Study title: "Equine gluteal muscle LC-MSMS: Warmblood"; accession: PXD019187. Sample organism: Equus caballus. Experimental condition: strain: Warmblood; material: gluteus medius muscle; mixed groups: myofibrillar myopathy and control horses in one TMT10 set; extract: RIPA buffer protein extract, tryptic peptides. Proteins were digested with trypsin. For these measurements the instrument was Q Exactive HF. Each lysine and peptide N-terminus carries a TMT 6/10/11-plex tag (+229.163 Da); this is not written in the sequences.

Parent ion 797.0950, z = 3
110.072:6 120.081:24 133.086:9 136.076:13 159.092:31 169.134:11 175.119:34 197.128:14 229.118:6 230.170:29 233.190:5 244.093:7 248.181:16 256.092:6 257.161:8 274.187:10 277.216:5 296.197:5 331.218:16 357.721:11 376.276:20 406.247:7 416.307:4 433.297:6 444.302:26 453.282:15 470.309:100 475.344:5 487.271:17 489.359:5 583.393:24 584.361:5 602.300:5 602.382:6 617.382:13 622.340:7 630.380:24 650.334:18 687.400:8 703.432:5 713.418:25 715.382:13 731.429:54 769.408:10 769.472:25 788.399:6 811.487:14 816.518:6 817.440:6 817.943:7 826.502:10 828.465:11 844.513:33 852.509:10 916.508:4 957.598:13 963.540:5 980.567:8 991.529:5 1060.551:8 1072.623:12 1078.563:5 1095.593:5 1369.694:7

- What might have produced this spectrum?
  TLWTILDGTDQM(ox)WLPVVR, 0.99

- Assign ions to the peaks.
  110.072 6 unknown
120.081 24 unknown
133.086 9 unknown
136.076 13 unknown
159.092 31 imm(W)
169.134 11 internal PV-CO
175.119 34 y1
197.128 14 internal PV
229.118 6 internal LD
230.170 29 intact tag
233.190 5 unknown
244.093 7 internal DQ
248.181 16 unknown
256.092 6 unknown
257.161 8 y2-NH3
274.187 10 y2
277.216 5 unknown
296.197 5 internal PVV
331.218 16 b1
357.721 11 unknown
376.276 20 unknown
406.247 7 unknown
416.307 4 a2
433.297 6 unknown
444.302 26 b2
453.282 15 y4-NH3
470.309 100 y4
475.344 5 unknown
487.271 17 unknown
489.359 5 unknown
583.393 24 y5
584.361 5 unknown
602.300 5 unknown
602.382 6 a3
617.382 13 unknown
622.340 7 unknown
630.380 24 b3
650.334 18 y11-H2O++
687.400 8 unknown
703.432 5 a4
713.418 25 b4-H2O
715.382 13 unknown
731.429 54 b4
769.408 10 unknown
769.472 25 y6
788.399 6 unknown
811.487 14 unknown
816.518 6 a5
817.440 6 unknown
817.943 7 unknown
826.502 10 b5-H2O
828.465 11 unknown
844.513 33 b5
852.509 10 y7-CH4SO
916.508 4 y7
957.598 13 b6
963.540 5 unknown
980.567 8 y8-CH4SO
991.529 5 unknown
1060.551 8 unknown
1072.623 12 b7
1078.563 5 unknown
1095.593 5 y9-CH4SO
1369.694 7 unknown

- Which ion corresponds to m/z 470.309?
  m/z: 470.309 | Ion: y4 | Description: the last 4 residues (PVVR), charge 1+

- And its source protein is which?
  Phosphoglycerate mutase (PGAM2, A0A9L0TKB5), residues 66 to 83.